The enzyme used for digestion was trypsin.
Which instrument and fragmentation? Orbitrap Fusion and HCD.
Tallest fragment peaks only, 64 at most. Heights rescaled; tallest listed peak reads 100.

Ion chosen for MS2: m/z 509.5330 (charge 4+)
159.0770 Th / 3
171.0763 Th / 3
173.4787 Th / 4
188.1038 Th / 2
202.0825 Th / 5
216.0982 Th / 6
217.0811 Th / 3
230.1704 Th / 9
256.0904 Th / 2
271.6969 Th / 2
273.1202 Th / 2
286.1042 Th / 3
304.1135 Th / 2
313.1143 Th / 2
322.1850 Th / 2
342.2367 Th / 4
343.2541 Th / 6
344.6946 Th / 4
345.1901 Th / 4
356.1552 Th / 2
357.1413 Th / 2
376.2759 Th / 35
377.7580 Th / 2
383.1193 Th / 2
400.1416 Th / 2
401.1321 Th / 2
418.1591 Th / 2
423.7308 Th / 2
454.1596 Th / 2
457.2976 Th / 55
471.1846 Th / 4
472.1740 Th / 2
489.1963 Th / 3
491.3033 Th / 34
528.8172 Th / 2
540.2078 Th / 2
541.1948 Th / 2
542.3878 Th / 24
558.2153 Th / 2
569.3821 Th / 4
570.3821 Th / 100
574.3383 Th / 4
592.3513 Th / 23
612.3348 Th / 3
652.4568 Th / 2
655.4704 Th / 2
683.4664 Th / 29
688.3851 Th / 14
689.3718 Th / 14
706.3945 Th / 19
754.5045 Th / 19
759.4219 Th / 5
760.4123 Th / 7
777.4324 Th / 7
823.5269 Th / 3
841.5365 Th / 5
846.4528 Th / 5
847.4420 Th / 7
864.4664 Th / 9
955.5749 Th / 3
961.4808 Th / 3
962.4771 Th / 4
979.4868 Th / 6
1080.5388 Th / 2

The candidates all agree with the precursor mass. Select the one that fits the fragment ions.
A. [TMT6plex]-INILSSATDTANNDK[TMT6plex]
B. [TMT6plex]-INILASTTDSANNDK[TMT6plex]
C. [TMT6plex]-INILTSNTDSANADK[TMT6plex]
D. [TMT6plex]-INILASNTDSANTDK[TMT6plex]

D, which is [TMT6plex]-INILASNTDSANTDK[TMT6plex]. Matching b and y ions: 6 for A, 8 for B, 6 for C and 15 for D.

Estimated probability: 0.99
Fragment assignments: 570.3821: b_3, 457.2976: b_2, 376.2759: y_1, 491.3033: y_2, 683.4664: b_4, 542.3878: a_3, 592.3513: y_3, 706.3945: y_4, 754.5045: b_5, 688.3851: y_4-H2O, 689.3718: y_4-NH3, 864.4664: y_6, 230.1704: intact tag, 760.4123: y_5-NH3, 777.4324: y_5, 847.4420: y_6-NH3, 979.4868: y_7, 343.2541: b_1, 216.0982: int NT, 841.5365: b_6, 846.4528: y_6-H2O, 202.0825: int SN, 759.4219: y_5-H2O, 344.6946: y_4-H2O^2, 574.3383: y_3-H2O, 962.4771: y_7-H2O M+1, 345.1901: y_4-NH3^2, 286.1042: int TDS-H2O, 955.5749: b_7, 961.4808: y_7-H2O, 823.5269: b_6-H2O, 159.0770: int AS, 217.0811: int TD, 188.1038: int NT-CO, 418.1591: int SNTD, 1080.5388: y_8, 304.1135: int TDS, 423.7308: y_6-H2O^2, 655.4704: a_4, 273.1202: int ASN